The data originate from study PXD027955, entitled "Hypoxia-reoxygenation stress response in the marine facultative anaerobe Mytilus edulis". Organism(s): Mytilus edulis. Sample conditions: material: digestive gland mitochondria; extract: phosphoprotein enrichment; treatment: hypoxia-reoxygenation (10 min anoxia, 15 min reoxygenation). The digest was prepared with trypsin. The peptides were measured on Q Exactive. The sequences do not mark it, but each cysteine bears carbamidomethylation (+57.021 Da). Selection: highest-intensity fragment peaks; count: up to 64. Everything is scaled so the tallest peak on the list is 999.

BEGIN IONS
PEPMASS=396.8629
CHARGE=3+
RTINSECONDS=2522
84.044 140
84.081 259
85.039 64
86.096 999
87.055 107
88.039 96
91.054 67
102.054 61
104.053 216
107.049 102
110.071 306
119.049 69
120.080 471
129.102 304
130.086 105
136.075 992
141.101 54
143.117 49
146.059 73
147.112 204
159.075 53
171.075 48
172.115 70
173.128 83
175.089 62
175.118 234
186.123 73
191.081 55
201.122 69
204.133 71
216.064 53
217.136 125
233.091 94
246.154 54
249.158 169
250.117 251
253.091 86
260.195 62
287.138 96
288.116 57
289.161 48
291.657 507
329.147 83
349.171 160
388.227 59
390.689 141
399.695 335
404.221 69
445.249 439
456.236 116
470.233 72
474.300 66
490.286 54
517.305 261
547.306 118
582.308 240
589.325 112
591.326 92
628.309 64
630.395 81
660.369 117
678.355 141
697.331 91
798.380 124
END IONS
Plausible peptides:
- NYITDHGVNR - 99%
Formula: C50H77N17O17
Backbone bonds with an ion: 8 of 9
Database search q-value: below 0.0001
Source protein: DNAH (MEDL_47557, A0A8S3TML9)
Species: Mytilus edulis
Neutral mass: 1187.567 Da
Order not shown by the fragments: N1-Y2
Peak assignments:
| m/z | ion |
|---|---|
| 175.118 | y(1) |
| 289.161 | y(2) |
| 388.227 | y(3) |
| 445.249 | y(4) |
| 582.308 | y(5) |
| 291.657 | y(5)^2+ |
| 697.331 | y(6) |
| 349.171 | y(6)^2+ |
| 798.380 | y(7) |
| 399.695 | y(7)^2+ |
| 456.236 | y(8)^2+ |
| 390.689 | y(7)-H2O^2+ |
| 87.055 | a(1) |
| 250.117 | a(2) |
| 253.091 | internal DH |
| 86.096 | Imm-L/I |
| 88.039 | Imm-D |
| 110.071 | Imm-H |
| 136.075 | Imm-Y |